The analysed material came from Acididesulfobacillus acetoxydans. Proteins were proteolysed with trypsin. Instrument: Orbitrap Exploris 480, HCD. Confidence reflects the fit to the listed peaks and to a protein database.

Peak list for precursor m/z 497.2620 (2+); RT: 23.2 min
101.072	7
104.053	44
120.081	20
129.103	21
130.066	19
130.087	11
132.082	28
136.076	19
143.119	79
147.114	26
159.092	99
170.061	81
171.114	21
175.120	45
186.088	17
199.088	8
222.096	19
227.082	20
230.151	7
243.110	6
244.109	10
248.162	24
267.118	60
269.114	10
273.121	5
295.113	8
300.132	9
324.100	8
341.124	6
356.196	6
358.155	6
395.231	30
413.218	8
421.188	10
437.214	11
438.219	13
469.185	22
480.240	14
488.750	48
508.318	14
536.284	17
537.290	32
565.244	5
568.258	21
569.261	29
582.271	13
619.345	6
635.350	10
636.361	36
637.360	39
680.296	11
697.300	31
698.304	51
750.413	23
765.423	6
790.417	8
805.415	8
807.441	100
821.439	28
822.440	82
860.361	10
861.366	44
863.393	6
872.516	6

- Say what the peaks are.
  y(1): 147.114
y(2): 248.162
y(3): 395.231
y(4): 508.318
y(6): 750.413
y(7): 807.441
b(2): 244.109
b(3): 358.155
y(1)-H2O: 129.103
y(1)-NH3: 130.087
y(2)-H2O: 230.151
y(5)-NH3: 619.345
y(7)-NH3: 790.417
b(3)-NH3: 341.124
b(4)-NH3: 469.185
b(5)-NH3: 582.271
parent-NH3^2: 488.750
GNQ internal: 300.132
GNQL internal: 413.218
Q immonium: 101.072
F immonium: 120.081
W immonium: 159.092

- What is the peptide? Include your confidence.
  WGNQLFTK
Chance of being right: 0.99
Probable second peptide in the scan: GIGQVVFDR, charge 2, m/z 495.77; its peaks: b(2) 171.114, y(1) 175.120, b(4) 356.196, y(3) 437.214, y(4) 536.284, y(5) 635.350